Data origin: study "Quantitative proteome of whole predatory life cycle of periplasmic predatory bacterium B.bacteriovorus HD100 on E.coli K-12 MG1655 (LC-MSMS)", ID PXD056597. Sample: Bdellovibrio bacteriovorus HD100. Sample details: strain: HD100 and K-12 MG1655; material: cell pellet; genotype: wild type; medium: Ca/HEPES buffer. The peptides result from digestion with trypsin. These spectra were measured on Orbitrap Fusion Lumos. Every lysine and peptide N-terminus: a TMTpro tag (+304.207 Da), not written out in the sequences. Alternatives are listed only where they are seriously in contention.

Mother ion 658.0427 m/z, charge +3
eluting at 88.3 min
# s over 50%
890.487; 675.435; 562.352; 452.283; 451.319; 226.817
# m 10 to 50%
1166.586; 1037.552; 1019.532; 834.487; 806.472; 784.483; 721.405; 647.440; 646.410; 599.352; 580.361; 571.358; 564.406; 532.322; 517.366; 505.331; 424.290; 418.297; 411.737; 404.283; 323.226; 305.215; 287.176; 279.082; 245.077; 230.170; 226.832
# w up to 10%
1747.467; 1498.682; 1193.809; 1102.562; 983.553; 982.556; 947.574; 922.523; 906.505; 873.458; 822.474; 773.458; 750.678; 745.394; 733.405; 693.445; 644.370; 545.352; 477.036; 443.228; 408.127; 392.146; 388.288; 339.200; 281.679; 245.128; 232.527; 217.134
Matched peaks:
* 451.319 = y1 +K
* 580.361 = y2 +E
* 693.445 = y3 +L
* 418.297 = b1 +I
* 517.366 = b2 +V
* 646.410 = b3 +E
* 922.523 = b5 +FE
* 1037.552 = b6 +D
* 1166.586 = b7 +E
* 562.352 = y2-H2O
* 281.679 = y2-H2O++
* 675.435 = y3-H2O
* 1019.532 = b6-H2O
* 392.146 = int. FED
* 305.215 = whole tag
What it could be:
1. IVEFEDELLEK | confident
PTMs: only the fixed ones
Elemental formula: C78[13C]14H148N14[15N]4O28
Mass error: +0.1 ppm
Explained intensity: 36%
Backbone bonds with an ion: 9 of 10
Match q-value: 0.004
Species: Bdellovibrio bacteriovorus
Precursor neutral mass: 1971.106 Da